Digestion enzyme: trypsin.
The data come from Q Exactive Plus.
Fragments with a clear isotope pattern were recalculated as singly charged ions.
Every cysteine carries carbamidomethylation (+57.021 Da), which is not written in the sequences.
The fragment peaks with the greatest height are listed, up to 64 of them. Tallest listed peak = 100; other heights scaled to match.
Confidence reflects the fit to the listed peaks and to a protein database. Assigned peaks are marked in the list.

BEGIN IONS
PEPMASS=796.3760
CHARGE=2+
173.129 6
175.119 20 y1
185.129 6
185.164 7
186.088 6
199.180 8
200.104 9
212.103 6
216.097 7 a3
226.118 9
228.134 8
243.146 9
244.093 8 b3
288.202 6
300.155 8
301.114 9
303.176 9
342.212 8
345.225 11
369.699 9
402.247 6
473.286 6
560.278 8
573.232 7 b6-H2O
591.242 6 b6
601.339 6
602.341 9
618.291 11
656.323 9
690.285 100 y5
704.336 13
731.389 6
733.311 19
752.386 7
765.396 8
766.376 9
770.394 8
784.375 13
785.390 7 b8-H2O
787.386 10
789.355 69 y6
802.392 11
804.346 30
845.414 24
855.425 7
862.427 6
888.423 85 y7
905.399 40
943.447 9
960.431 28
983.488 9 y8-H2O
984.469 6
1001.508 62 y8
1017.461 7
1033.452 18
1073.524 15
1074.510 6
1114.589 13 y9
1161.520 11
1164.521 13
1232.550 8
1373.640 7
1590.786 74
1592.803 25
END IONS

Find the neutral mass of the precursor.
It is 1590.737 Da, since (m/z − 1.00728) × 2 gives that value.

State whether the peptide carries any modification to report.
Yes. On the peptide: oxidation on M5.

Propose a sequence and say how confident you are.
1. ADGSM(+15.99)LLVVPEECR, secure